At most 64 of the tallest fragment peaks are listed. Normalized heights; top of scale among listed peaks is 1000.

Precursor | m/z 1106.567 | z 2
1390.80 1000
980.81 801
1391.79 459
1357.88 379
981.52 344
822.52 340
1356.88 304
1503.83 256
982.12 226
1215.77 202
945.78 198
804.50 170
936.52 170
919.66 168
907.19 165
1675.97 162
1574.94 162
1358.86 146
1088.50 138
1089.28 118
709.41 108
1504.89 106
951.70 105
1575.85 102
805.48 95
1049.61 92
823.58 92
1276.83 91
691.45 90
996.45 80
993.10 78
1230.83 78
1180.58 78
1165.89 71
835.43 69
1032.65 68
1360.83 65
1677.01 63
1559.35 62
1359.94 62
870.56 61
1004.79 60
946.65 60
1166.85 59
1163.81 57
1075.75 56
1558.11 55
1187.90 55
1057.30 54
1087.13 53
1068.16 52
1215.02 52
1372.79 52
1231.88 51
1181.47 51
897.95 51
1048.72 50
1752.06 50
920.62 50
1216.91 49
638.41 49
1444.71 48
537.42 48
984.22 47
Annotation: y_8 (835.43), y_9 +T (936.52), y_10 +L (1049.61), y_11 +M (1180.58), y_13 +PL (1390.80), y_14 +L (1503.83), y_15 +A (1574.94), y_16 +T (1675.97), y_17 2+ +H (907.19), y_19 2+ +TA (993.10), b_5 (537.42), b_6 +T (638.41), b_7 +A (709.41), b_8 +L (822.52), b_9 +P (919.66), b_10 +L (1032.65), b_11 +M (1163.81), b_12 +L (1276.83), b_17 (1752.06), y_13-H2O (1372.79), b_7-H2O (691.45), b_8-H2O (804.50), b_13-NH3 (1360.83), b_8 13C (823.58), b_9 13C (920.62), y_11 13C (1181.47), y_13 13C (1391.79), y_14 13C (1504.89), y_15 13C (1575.85), y_16 13C (1677.01)
Candidate sequences:
#1 LNTAHTALPLMLTSSAEQEGK - very high, 99%
Mods: none
Monoisotopic mass: 2211.1205 Da
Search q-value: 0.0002
Precursor neutral mass: 2211.119 Da

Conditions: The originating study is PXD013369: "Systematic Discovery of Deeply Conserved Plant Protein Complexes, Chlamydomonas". The origin of the sample is Chlamydomonas reinhardtii. Proteins were cut into peptides with trypsin. Fragment tolerance: 0.5 m/z.